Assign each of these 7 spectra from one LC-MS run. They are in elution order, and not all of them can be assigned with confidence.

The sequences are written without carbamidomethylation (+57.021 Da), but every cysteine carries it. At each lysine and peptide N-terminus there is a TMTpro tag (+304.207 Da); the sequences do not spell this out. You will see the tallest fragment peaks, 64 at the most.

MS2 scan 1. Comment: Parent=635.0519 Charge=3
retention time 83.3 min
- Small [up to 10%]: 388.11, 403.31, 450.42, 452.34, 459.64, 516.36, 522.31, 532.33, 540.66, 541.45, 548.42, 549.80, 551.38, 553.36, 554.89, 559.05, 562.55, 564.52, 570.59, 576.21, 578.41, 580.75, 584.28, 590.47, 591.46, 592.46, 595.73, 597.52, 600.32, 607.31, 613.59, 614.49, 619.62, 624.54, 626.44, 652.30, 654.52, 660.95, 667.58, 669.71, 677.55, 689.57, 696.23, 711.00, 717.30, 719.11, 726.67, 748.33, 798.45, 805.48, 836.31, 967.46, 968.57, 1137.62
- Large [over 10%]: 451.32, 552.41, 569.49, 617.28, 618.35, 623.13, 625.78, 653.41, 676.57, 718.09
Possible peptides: {"SLLAYDLGLTTK": "near certain"}
Explained intensity: 54%; Species: Homo sapiens
Identified fragments: y1 (451.32), b11-H2O^2 (718.09), b10^2 (676.57), b8^2 (569.49), y2 (552.41), b9-H2O^2 or b9-NH3^2 (617.28), y3 (653.41), b9^2 (625.78), b11^2 (726.67), y1 isotope (452.34), y3 isotope (654.52), b4 (689.57), y2 isotope (553.36), b8 (1137.62), a3 (590.47), b6 (967.46)

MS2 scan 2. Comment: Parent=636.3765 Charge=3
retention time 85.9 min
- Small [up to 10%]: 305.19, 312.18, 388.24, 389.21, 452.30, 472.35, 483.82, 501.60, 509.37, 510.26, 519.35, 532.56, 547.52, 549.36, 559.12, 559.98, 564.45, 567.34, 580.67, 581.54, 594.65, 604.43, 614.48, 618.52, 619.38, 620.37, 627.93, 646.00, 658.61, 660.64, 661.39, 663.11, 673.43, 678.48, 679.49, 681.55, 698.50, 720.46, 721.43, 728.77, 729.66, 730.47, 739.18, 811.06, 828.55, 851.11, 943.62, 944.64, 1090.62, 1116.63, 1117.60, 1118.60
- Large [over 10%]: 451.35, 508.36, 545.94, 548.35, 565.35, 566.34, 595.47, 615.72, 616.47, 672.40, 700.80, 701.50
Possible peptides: {"SALYYVDLIGGK": "near certain"}
Explained intensity: 39%; Species: Homo sapiens
Identified fragments: b10^2 (700.80), b8^2 (615.72), y3 (565.35), y2 (508.36), y1 (451.35), y3 isotope (566.34), a3 or y3-NH3 (548.35), y2 isotope (509.37), y1 isotope (452.30), b6^2 (501.60), y4 (678.48), b7 (1116.63)

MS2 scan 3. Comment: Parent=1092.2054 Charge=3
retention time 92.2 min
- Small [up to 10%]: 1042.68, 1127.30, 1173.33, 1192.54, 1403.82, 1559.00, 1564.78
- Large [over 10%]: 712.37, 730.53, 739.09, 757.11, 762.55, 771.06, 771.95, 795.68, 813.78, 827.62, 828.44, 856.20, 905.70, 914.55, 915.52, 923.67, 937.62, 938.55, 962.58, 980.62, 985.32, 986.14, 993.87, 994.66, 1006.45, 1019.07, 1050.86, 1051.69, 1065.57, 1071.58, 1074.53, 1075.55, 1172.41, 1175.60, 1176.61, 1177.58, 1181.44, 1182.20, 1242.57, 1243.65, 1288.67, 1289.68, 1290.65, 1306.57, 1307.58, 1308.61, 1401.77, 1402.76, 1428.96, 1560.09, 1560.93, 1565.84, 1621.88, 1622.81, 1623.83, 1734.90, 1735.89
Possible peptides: {"DYEFM[Oxidation]WNPHLGYILTCPSNLGTGLR": "near certain"}
Explained intensity: 51%; Species: Homo sapiens
Identified fragments: y18^2 (985.32), b9^2 (771.06), y9 (914.55), b12^2 (937.62), y12 (1288.67), b10^2 (827.62), y12 isotope (1289.68), y15 (1621.88), y11 (1175.60), b7 (1306.57), y9 isotope (915.52), b14^2 (1050.86), b7 isotope (1307.58), y11 isotope (1176.61), b11^2 (856.20), y10 (1074.53), y10 isotope (1075.55), y13 (1401.77), y13 isotope (1402.76), b13^2 (993.87), y16 (1734.90), b3 (712.37), b5 (1006.45), y7 (730.53), b6 (1192.54), y14 (1564.78)

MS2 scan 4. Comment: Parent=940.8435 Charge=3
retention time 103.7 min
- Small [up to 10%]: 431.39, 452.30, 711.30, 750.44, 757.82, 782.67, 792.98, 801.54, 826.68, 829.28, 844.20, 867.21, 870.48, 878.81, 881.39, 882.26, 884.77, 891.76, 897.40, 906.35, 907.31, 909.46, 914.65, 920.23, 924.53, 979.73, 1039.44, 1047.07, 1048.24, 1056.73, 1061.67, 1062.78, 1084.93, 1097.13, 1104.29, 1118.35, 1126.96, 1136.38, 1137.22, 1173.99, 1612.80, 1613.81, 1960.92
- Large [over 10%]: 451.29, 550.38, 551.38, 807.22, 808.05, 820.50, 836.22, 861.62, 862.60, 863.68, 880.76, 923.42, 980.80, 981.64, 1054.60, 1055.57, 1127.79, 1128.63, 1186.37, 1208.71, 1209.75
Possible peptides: {"FVCMLVTEDNVFEAPTIVK": "near certain"}
Explained intensity: 44%; Species: Homo sapiens
Identified fragments: b11^2 (807.22), y5 (861.62), y5 isotope (862.60), y2 (550.38), b14^2 (980.80), y1 (451.29), y16^2 (1055.57), b12^2 (880.76), b6 (1054.60), y8 (1208.71), y7 (1061.67), y6-H2O (914.65), b17^2 (1136.38), b1 (452.30), y5^2 (431.39), y7 isotope (1062.78), b11 (1612.80)

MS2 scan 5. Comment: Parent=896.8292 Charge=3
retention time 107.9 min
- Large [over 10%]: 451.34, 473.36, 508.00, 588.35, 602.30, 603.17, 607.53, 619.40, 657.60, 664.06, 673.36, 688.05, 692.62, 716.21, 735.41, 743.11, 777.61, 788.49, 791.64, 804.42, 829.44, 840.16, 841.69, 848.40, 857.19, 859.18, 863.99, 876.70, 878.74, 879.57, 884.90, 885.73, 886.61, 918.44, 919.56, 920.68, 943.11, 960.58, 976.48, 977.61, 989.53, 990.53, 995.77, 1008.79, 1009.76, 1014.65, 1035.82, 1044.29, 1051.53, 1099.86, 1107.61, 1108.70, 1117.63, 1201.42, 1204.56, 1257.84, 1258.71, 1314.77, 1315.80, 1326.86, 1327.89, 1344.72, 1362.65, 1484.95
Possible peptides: {"ELQLILQALGTSQANMAEGQLR": "near certain"}
Explained intensity: 53%; Species: Homo sapiens
Identified fragments: b16^2 (1008.79), b8^2 (607.53), b21^2 (1257.84), y4 (473.36), b9^2 (664.06), b18^2 (1108.70), b10^2 (692.62), y9 (989.53), b12-H2O^2 (777.61), y8 (918.44), y6 (673.36), y5 (602.30), b11^2 (743.11), b9 (1326.86), b17^2 (1044.29), y8 isotope (919.56), b6^2 (508.00), b13-H2O^2 (841.69), b9 isotope (1327.89), b4 (788.49), b6 (1014.65), y11 (1204.56), y13 (1362.65), y7 (804.42), y9 isotope (990.53), b15^2 (943.11), y10 (1117.63), b20^2 (1201.42), b11 (1484.95)

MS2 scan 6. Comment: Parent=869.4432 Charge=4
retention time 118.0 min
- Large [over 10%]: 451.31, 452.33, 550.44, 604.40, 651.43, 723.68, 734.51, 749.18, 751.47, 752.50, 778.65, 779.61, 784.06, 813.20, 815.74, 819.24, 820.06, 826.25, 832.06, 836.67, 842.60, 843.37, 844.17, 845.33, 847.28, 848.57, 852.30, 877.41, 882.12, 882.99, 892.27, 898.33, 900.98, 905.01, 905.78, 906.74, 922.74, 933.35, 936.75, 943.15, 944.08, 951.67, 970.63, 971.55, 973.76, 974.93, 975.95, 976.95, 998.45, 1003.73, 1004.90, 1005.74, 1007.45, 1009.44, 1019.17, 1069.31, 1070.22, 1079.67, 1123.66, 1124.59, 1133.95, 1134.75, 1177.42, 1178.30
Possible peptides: none found

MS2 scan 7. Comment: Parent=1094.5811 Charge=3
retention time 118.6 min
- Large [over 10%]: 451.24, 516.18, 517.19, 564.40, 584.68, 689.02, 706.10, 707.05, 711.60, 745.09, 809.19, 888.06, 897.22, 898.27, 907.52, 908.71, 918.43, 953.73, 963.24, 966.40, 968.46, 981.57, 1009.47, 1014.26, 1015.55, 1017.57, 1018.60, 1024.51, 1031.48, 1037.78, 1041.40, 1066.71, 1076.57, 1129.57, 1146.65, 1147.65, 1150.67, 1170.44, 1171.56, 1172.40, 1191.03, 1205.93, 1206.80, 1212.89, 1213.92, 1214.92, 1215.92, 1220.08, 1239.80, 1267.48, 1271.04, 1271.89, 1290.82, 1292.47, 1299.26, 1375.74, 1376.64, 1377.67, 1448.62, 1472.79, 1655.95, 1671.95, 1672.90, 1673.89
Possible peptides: no confident match

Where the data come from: This one is from Homo sapiens. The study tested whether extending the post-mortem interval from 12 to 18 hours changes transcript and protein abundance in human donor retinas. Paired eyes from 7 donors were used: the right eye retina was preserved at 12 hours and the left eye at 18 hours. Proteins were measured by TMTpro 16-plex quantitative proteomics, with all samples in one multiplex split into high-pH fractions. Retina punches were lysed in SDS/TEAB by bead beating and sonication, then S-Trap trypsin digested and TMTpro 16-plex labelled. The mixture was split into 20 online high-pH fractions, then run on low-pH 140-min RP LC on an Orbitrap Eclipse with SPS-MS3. The sample: material: retina (macular punch inferior to fovea); mixed in multiplex: post-mortem interval 12 h and 18 h, 7 donors; fraction: high pH fraction 32% acetonitrile. Protease used: trypsin. Instrument: Orbitrap Eclipse (fragmentation by CID). Fragment tolerance: 0.5 m/z.